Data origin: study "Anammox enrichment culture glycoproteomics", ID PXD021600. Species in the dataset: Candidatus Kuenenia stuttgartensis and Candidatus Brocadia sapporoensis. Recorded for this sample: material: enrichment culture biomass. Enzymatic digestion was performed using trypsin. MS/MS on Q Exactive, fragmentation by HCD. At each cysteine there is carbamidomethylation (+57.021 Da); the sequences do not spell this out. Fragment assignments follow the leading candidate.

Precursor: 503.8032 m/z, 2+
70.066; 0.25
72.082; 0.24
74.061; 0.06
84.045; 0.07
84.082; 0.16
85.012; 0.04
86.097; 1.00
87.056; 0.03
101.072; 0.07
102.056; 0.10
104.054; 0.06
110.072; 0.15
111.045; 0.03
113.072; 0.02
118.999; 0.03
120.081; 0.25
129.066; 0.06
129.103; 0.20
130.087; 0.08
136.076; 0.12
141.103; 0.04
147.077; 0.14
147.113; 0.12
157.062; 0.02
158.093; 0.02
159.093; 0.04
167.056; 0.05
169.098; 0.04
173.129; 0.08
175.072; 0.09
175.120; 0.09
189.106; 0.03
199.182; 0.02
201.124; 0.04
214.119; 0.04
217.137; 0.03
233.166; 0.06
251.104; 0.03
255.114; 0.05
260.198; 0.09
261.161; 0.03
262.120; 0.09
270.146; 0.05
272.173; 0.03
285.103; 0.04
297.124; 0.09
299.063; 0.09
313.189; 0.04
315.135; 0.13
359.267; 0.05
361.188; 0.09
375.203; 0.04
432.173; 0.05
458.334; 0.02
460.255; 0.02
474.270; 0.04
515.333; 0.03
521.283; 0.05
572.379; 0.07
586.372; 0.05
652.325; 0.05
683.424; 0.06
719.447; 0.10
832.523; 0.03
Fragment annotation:
immonium V: 72.082
immonium K-NH3: 84.082
immonium L/I: 86.097
immonium N: 87.056
immonium F: 120.081
y1-H2O: 129.103
y1-NH3: 130.087
a2: 147.077
y1: 147.113
b2-H2O: 157.062
internal SL-CO: 173.129
b2: 175.072
internal SL: 201.124
internal NV: 214.119
internal LF-CO: 233.166
y2: 260.198
internal LF: 261.161
internal FN: 262.120
b3-H2O: 270.146
internal NVV: 313.189
y3: 359.267
internal FNV: 361.188
internal LFN: 375.203
y4: 458.334
internal FNVV: 460.255
internal LFNV: 474.270
y5: 572.379
y6: 719.447
Sequence: SSLFNVVLK (confident)
Modified residues: none | Molecular formula: C47H79N11O13 | Mass error: +5.9 ppm | Matched intensity: 60% | Organism: Kuenenia stuttgartiensis | Precursor neutral mass: 1005.592 Da | Stretches of unproven order: none